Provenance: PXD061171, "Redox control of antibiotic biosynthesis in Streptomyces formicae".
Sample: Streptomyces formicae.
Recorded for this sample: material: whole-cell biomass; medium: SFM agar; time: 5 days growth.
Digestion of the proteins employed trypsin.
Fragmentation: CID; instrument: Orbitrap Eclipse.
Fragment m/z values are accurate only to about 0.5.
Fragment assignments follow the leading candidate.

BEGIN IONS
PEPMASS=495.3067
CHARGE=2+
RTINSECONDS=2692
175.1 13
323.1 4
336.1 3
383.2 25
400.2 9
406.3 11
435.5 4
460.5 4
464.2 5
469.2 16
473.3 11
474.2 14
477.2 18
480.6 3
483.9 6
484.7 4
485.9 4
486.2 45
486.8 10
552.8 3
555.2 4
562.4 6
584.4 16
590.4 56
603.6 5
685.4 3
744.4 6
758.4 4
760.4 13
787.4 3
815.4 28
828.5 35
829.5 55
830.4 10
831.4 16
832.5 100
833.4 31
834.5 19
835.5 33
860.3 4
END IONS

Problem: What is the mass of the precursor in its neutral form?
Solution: 988.599 Da, calculated as (m/z − 1.00728) × 2.

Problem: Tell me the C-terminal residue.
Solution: Arginine (R)

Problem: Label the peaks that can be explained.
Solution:
m/z 175.1: y1 +R
m/z 400.2: y4 +PGA
m/z 584.4: y6 +AL
m/z 406.3: b1 +(tmtpro)-T
m/z 477.2: b2 +A
m/z 590.4: b3 +L
m/z 744.4: b5 +PG
m/z 815.4: b6 +A
m/z 383.2: y4-17
m/z 562.4: a3
m/z 787.4: a6
m/z 486.2: p-18(2+)

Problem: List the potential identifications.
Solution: (tmtpro)-TALPGAR - firm

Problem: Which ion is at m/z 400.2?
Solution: The ion y4 gives the peak at m/z 400.2; it corresponds to the last 4 residues (PGAR), charge 1+.

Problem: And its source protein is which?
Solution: Putative aminotransferase (KY5_6710c, A0A291QJI4), residues 268 to 274.

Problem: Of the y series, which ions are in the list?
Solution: y1, y4 and y6.